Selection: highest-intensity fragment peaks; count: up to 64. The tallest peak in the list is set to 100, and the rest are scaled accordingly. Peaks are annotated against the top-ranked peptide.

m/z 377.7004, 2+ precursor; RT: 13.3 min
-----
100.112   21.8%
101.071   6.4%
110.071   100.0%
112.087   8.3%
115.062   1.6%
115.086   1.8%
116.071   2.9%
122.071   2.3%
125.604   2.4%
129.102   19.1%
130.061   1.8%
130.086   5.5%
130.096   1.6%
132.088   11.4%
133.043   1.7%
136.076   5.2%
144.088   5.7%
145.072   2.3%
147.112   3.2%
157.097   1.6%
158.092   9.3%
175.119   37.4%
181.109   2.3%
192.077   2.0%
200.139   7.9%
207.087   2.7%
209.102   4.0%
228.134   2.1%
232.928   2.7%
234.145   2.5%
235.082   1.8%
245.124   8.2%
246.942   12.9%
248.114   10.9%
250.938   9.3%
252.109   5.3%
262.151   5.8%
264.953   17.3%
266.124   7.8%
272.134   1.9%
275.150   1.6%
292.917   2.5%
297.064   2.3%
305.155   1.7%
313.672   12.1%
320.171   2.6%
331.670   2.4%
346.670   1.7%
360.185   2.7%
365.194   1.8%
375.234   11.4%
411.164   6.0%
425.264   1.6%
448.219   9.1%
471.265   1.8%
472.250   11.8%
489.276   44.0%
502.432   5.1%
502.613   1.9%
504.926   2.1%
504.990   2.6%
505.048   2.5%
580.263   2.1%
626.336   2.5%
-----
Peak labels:
175.119  y1 +R
262.151  y2 +S
375.234  y3 +L
489.276  y4 +N
626.336  y5 +H
313.672  y5(2+)
266.124  b3 +GAH
158.092  y1-NH3
245.124  y2-NH3
471.265  y4-H2O
472.250  y4-NH3
305.155  y5-NH3(2+)
248.114  b3-H2O
101.071  a2
181.109  int. AH-CO
200.139  int. NL-CO
209.102  int. AH
228.134  int. NL
252.109  int. HN
365.194  int. HNL
110.071  H immonium
112.087  R-NH3 immonium
Match: GAHNLSR [98%]
Monoisotopic mass: 753.3882 Da
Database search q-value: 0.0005
Species: Homo sapiens
Neutral mass: 753.386 Da
Cleavage: one end was not made by the enzyme
Residues the ladder does not order: G1-A2

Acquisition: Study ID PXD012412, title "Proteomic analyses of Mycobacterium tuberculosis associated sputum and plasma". Species in the dataset: Mycobacterium tuberculosis and Homo sapiens. Conditions of this sample: extract: FASP tryptic digest. Cleavage enzyme: trypsin. Recorded with HCD fragmentation (instrument: Q Exactive).